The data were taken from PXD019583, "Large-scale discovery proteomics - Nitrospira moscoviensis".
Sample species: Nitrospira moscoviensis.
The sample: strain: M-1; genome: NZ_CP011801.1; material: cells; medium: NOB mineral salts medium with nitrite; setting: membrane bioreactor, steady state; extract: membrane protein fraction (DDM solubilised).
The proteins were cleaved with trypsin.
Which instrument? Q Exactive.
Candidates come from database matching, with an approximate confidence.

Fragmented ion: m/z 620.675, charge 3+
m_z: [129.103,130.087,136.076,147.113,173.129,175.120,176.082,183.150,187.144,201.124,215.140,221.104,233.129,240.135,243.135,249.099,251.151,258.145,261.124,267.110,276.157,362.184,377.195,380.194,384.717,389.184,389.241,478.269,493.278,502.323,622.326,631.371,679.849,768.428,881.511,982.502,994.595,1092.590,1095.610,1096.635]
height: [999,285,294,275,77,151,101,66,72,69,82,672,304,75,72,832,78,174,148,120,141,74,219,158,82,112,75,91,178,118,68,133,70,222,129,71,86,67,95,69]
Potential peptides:
#1 [Gln->pyro-Glu]-QHKPYQTLIHELLEK - 0.99
Modified residues: cyclisation to pyroglutamate on the N-terminus | Formula: C86H134N22O24 | Intensity explained: 87% | Bonds covered: 10 of 14 | Protein's organism: Nitrospira moscoviensis | Measured neutral mass: 1859.003 Da | Order not fixed by the main ion series: Q1-H2, P4-T7
Fragment annotation:
* 147.113 = y1
* 276.157 = y2
* 389.241 = y3
* 502.323 = y4
* 631.371 = y5
* 768.428 = y6
* 384.717 = y6^2+
* 881.511 = y7
* 994.595 = y8
* 249.099 = b2
* 377.195 = b3
* 1092.590 = b9
* 679.849 = b11^2+
* 129.103 = y1-H2O
* 130.087 = y1-NH3
* 258.145 = y2-H2O
* 221.104 = a2
* 187.144 = int TL-CO
* 215.140 = int TL
* 233.129 = int PY-CO
* 243.135 = int EL
* 251.151 = int IH
* 261.124 = int PY
* 267.110 = int HE
* 362.184 = int IHE-H2O
* 380.194 = int IHE
* 389.184 = int PYQ
* 493.278 = int LIHE
* 136.076 = immonium Y